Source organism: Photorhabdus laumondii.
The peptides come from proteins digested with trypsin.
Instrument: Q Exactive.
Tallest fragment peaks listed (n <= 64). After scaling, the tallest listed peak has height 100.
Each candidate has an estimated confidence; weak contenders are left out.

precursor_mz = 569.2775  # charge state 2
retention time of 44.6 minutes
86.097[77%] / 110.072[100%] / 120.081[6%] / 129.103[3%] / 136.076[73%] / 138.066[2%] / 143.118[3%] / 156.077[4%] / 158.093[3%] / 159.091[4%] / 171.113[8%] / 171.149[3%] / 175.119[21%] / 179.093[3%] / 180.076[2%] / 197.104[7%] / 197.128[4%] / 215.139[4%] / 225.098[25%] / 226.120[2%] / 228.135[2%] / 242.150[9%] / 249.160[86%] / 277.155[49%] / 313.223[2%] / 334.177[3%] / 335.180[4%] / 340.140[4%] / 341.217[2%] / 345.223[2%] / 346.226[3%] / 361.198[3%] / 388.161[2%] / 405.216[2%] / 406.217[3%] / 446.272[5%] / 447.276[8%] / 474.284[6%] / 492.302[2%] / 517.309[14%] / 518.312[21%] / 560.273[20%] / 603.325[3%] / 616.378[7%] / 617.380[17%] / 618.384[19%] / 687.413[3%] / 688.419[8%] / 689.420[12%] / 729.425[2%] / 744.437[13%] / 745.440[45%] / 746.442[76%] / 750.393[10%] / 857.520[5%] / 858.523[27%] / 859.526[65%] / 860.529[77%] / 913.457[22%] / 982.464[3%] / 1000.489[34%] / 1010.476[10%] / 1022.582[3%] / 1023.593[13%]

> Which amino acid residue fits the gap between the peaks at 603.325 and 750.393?
gap=147.068; residue=phenylalanine (F); residue mass=147.068

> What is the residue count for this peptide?
Residues: 8.

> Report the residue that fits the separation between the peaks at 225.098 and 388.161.
The two peaks differ by 163.063; this matches tyrosine (Y), residue mass 163.063.

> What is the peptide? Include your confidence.
1. HSYFELWR - 99%

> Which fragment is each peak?
110.07 -> Imm-H; 86.10 -> Imm-L/I; 136.08 -> Imm-Y; 1000.49 -> y7; 225.10 -> b2; 913.46 -> y6; 175.12 -> y1; 560.27 -> parent-H2O(2+); 750.39 -> y5; 197.10 -> a2; 120.08 -> Imm-F; 474.28 -> y3; 159.09 -> Imm-W; 603.33 -> y4; 361.20 -> y2; 158.09 -> y1-NH3; 388.16 -> b3

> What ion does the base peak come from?
m/z 110.072 = Imm-H; the immonium ion of histidine.

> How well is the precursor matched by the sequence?
theoretical_mz=569.2774; error=+0.1 ppm.

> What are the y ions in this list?
y1, y2, y3, y4, y5, y6 and y7.

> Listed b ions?
b2 and b3.